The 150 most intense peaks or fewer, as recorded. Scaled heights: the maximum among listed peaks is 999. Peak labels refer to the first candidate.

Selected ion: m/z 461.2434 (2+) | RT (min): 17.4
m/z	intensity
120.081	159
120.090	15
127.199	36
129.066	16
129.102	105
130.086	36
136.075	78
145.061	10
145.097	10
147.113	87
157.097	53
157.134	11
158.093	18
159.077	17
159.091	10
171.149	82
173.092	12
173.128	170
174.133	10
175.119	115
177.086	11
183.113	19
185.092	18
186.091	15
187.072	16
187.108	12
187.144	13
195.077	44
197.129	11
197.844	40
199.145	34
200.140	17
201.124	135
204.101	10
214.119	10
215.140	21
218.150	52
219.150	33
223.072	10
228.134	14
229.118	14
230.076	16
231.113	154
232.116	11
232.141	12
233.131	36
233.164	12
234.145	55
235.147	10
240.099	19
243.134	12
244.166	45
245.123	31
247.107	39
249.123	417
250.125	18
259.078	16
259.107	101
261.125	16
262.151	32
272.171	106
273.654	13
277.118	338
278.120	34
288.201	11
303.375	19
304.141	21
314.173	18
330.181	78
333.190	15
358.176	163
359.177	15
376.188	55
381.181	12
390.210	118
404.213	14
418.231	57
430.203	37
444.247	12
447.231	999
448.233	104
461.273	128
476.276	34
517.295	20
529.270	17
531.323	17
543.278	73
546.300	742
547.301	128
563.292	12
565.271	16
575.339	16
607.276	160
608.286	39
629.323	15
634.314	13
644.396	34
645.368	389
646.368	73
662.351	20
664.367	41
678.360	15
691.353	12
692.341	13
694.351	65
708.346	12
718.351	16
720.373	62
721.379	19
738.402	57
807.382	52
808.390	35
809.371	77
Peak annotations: 175.119 [y1+], 262.151 [y2+], 333.190 [y3+], 390.210 [y4+], 447.231 [y5+], 546.300 [y6+], 273.654 [y6++], 645.368 [y7+], 277.118 [b2+], 376.188 [b3+], 158.093 [y1-NH3+], 245.123 [y2-NH3+], 430.203 [y5-NH3+], 529.270 [y6-NH3+], 259.107 [b2-H2O+], 358.176 [b3-H2O+], 249.123 [a2+], 129.066 [int(GA)], 129.102 [int(VG-CO)], 157.097 [int(VG)], 159.077 [int(AS)], 171.149 [int(VV-CO)], 199.145 [int(VV)], 214.119 [int(VGG)], 120.081 [immonium F], 250.125 [a2+ isotope], 278.120 [b2+ isotope], 359.177 [b3-H2O+ isotope], 448.233 [y5+ isotope], 547.301 [y6+ isotope], 646.368 [y7+ isotope]
Proposed sequence: EFVVGGASR
Posterior probability: 99%
Molecular formula: C40H64N12O13
Calculated monoisotopic mass: 920.4716 Da
Precursor error: +0.7 ppm
Cleavages seen: 7 of 8
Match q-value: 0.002
Protein's organism: Stylophora pistillata
Neutral mass: 920.472 Da
Cleavage: one end was not made by the enzyme
Stretches of unproven order: E1-F2

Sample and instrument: Enzyme: trypsin. Note that fragmentation was by HCD.